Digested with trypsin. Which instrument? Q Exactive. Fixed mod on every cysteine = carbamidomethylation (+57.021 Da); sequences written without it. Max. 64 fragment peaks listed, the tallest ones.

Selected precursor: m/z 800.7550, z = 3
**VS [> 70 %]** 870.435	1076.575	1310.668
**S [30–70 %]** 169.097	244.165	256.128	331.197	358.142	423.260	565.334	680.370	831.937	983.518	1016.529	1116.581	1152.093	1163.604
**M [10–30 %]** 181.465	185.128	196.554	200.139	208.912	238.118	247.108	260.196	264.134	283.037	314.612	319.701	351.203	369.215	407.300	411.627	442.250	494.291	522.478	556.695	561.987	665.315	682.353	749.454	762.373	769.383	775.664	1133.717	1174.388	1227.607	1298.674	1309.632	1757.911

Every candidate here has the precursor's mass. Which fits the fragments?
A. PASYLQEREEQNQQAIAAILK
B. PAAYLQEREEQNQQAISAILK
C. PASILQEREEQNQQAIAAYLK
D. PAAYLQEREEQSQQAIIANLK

C fits best.

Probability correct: 0.99
Fragment assignments: 169.097 [b2+], 238.118 [b3-H2O+], 256.128 [b3+], 260.196 [y2+], 331.197 [y6-NH3++], 351.203 [b4-H2O+], 369.215 [b4+], 423.260 [y3+], 494.291 [y4+], 565.334 [y5+], 749.454 [y7+], 762.373 [b13++], 1016.529 [y17++], 1116.581 [y19++], 1152.093 [y20++]